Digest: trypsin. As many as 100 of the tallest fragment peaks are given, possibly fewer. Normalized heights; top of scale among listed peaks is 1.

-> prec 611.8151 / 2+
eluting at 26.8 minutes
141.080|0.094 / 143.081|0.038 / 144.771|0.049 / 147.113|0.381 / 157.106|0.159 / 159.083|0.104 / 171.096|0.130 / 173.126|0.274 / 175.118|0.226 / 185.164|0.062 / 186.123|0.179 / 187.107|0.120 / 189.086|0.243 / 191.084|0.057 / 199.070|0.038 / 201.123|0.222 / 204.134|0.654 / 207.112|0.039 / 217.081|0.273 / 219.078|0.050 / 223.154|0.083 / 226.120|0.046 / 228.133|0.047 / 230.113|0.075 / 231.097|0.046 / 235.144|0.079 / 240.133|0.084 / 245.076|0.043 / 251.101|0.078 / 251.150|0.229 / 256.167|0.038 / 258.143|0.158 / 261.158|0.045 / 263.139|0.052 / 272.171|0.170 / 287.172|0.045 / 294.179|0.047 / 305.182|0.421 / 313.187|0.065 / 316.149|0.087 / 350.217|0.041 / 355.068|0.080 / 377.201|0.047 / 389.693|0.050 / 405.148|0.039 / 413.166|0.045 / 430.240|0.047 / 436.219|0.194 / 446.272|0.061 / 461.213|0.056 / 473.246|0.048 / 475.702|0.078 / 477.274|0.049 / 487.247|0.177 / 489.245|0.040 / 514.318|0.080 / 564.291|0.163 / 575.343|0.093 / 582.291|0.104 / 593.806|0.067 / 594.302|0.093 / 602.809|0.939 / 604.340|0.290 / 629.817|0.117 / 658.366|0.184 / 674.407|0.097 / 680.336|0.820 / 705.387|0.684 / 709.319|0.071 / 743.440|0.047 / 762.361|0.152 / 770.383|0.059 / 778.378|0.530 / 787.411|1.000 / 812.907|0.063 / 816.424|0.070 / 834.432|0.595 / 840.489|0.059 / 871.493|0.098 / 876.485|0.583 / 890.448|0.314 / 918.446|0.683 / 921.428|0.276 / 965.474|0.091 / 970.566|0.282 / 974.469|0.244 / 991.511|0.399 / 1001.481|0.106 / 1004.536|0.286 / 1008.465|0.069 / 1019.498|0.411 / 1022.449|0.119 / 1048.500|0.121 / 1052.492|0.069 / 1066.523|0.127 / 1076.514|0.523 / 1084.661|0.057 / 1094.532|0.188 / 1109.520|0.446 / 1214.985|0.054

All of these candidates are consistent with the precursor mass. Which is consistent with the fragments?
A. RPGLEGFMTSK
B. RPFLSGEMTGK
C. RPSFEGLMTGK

B (RPFLSGEMTGK).

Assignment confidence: high
Explained peaks: 147.113 y1; 204.134 y2; 305.182 y3; 436.219 y4; 709.319 y7; 1066.523 y10; 514.318 b4; 658.366 b6; 787.411 b7; 918.446 b8; 1019.498 b9; 1076.514 b10; 186.123 y2-18; 187.107 y2-17; 287.172 y3-18; 770.383 b7-17; 1001.481 b9-18; 602.809 parent-18^2; 240.133 LSG-18 internal; 258.143 LSG internal